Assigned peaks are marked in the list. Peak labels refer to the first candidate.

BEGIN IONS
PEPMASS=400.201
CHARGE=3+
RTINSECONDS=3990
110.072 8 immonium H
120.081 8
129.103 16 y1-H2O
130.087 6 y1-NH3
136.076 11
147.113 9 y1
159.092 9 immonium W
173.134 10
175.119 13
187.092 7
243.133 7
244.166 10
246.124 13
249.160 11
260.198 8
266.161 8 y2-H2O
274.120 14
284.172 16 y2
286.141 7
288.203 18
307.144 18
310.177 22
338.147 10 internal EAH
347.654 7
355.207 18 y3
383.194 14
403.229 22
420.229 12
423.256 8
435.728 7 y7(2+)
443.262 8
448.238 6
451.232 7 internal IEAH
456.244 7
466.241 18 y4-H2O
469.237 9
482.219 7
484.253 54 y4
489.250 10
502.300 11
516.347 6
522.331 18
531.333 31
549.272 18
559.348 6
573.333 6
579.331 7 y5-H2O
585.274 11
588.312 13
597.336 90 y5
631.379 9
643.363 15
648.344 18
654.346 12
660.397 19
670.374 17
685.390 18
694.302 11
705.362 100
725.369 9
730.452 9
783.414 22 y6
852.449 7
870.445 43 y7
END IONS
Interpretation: DGGVSWIEAHK
Estimated confidence: almost certain, 99%
Close rivals: nothing close
PTMs: none | Calculated mass: 1197.5778 Da | Order taken from the database: D1-V4

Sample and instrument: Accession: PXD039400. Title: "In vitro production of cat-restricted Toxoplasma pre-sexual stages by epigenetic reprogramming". The study's record names Homo sapiens and Toxoplasma gondii RH. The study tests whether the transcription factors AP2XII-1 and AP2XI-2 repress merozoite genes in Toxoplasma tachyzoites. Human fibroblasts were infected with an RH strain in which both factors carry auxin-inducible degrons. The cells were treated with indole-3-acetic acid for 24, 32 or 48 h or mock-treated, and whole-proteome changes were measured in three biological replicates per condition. Recorded for this sample: strain: RH AP2XII-1 mAID / AP2XI-2 mAID; material: infected human foreskin fibroblast cells; genotype: AP2XII-1 and AP2XI-2 conditional double knockdown (auxin-inducible degron); treatment: indole-3-acetic acid (AP2 depletion); time: 48 h; medium: DMEM with 10% fetal bovine serum. The digesting enzyme was trypsin. Spectrometer: Q Exactive HF.